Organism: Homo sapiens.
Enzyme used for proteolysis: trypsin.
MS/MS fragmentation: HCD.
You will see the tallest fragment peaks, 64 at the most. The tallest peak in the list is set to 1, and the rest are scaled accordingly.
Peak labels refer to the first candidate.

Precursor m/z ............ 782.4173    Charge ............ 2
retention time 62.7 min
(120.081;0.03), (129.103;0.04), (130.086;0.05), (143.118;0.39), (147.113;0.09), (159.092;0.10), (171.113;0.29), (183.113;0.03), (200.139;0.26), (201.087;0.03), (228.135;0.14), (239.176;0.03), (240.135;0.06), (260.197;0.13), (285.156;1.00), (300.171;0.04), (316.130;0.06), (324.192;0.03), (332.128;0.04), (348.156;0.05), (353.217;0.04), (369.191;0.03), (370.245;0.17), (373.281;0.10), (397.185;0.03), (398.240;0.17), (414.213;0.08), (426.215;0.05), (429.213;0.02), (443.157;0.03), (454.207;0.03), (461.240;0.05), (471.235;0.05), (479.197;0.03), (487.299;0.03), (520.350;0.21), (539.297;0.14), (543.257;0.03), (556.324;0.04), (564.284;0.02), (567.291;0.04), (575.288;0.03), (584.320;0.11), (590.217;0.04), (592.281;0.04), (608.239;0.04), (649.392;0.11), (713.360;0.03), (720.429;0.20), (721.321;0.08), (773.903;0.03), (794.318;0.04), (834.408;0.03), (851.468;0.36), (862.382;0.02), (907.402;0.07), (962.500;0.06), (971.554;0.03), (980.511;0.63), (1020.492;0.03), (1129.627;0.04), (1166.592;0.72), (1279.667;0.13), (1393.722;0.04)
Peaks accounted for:
147.113 y1
260.197 y2
373.281 y3
520.350 y4
649.392 y5
720.429 y6
851.468 y7
980.511 y8
1166.592 y9
1279.667 y10
1393.722 y11
171.113 b2
285.156 b3
398.240 b4
584.320 b5
713.360 b6
129.103 y1-H2O
130.086 y1-NH3
962.500 y8-H2O
575.288 y9-NH3^2+
567.291 b5-NH3
143.118 a2
370.245 a4
556.324 a5
773.903 parent-NH3^2+
200.139 IN-CO internal
201.087 AE internal
228.135 IN internal
300.171 LW internal
316.130 WE internal
332.128 EMA internal
348.156 AEF internal
414.213 NLW internal
429.213 LWE internal
461.240 AEFL internal
479.197 MAEF internal
543.257 NLWE internal
120.081 Imm-F
159.092 Imm-W
Putative IDs:
  GINLWEMAEFLLK - almost certain
Formula: C74H114N16O19S
Precursor error: +2.1 ppm
Intensity explained: 85%
From protein: N-acetylglucosamine-1-phosphodiester alpha-N-acetylglucosaminidase (NAGPA, Q9UK23)
Order not shown by the fragments: G1-I2